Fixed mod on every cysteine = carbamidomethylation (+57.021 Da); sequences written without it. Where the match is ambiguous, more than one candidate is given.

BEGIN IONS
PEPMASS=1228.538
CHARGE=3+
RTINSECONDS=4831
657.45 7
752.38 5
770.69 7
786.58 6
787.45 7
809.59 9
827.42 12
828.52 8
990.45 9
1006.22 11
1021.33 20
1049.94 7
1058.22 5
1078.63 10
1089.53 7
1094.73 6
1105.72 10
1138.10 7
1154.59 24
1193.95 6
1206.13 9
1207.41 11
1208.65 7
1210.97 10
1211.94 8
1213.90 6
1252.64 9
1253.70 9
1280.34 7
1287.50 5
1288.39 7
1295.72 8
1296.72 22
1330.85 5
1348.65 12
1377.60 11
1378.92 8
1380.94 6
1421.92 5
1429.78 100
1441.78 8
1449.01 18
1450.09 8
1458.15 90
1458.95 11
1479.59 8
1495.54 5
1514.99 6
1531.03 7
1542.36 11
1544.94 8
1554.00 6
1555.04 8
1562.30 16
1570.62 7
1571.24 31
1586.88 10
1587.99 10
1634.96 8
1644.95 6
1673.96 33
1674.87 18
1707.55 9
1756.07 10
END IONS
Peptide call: GSQGSQGPAGPP[Oxidation]GP[Oxidation]P[Oxidation]GPP[Oxidation]GPP[Oxidation]GVSGGGYDFGFEGDFYR
ID confidence: unlikely, 15%
Other candidates: GSQGSQGPAGP[Oxidation]P[Oxidation]GPP[Oxidation]GPP[Oxidation]GPP[Oxidation]GVSGGGYDFGFEGDFYR (unlikely, 10%)
The doubt is over which residue is modified.
Neutral mass: 3682.592 Da
Assignments (best match): 657.45 y5, 752.38 b9-18, 786.58 y6, 809.59 b10-18, 827.42 b10, 828.52 b10 iso1, 990.45 y8, 1006.22 b23(2+), 1094.73 b13, 1105.72 y21(2+), 1252.64 y10, 1295.72 y25(2+), 1377.60 b16, 1380.94 y27(2+), 1586.88 y14, 1587.99 b18, 1644.95 b19, 1673.96 b36(2+) or y15

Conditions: Species of origin: Mus musculus. Experimental condition: strain: C57BL/6J; material: soleus muscle; treatment: hypergravity. For digestion, trypsin was used. Tandem mass spectra were obtained on LTQ Orbitrap Elite. MS2 resolution: low (0.5 m/z tolerance).